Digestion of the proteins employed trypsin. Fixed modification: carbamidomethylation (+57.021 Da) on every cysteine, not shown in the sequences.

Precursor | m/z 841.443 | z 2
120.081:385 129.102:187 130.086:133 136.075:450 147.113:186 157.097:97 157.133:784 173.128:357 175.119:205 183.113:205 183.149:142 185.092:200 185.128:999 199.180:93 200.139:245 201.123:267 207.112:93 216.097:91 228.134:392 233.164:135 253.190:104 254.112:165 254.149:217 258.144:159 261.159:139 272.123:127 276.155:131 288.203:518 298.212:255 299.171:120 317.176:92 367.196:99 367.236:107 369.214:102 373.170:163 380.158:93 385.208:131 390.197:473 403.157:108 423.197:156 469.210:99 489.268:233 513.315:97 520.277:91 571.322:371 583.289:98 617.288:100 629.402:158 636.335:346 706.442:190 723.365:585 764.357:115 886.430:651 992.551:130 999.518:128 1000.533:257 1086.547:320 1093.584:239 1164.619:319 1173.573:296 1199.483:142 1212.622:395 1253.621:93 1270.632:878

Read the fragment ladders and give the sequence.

Converting the precursor at m/z 841.443 (2+) to neutral mass gives 1680.871 Da.

y ladder from the C-terminus, baseline water + proton = 19.018:
y1 147.113: +128.095 = K
y2 276.155: +129.042 = E
y3 390.197: +114.042 = N
y4 489.268: +99.071 = V
y5 636.335: +147.067 = F
y6 723.365: +87.030 = S
y7 886.430: +163.065 = Y
y8 999.518: +113.088 = L/I
y9 1086.547: +87.029 = S
y10 1173.573: +87.026 = S
y11 1270.632: +97.059 = P
From: last y ion; to: whole peptide (MH+); difference: 411.25 = a stretch that the mass alone does not identify

The b ladder begins at 1.007 (a proton) and is read from the N-terminus:
b2 185.128: +184.121 = a gap, perhaps A + L/I
b3 298.212: +113.084 = L/I

Given the precursor mass, the b ion at 298.212 and the y ion at 1270.632 break bonds that are 114.04 apart: N

Together the steps give (184.121 Da)LNPSSLYSFVNEK, with each open stretch written as its mass. Each L may be isoleucine.

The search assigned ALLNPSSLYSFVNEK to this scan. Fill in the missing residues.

184.121 Da is AL, whose residues add up to 184.121.
Its calculated mass is 1680.872 Da, and the precursor gives 1680.871.

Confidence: very strong
Identified fragments: y1 +K (147.113) | y2 +E (276.155) | y3 +N (390.197) | y4 +V (489.268) | y5 +F (636.335) | y6 +S (723.365) | y7 +Y (886.430) | y8 +L (999.518) | y9 +S (1086.547) | y10 +S (1173.573) | y11 +P (1270.632) | b2 +AL (185.128) | b3 +L (298.212) | y1-H2O (129.102) | y1-NH3 (130.086) | y2-H2O (258.144) | y3-NH3 (373.170) | a2 (157.133) | int. PS-CO (157.097) | int. SL-CO (173.128) | int. SL-H2O (183.113) | int. PS (185.092) | int. LN-CO (200.139) | int. SL (201.123) | int. LN (228.134) | int. PSS-H2O (254.112) | int. PSS (272.123) | int. PSSL (385.208) | immonium F (120.081) | immonium Y (136.075)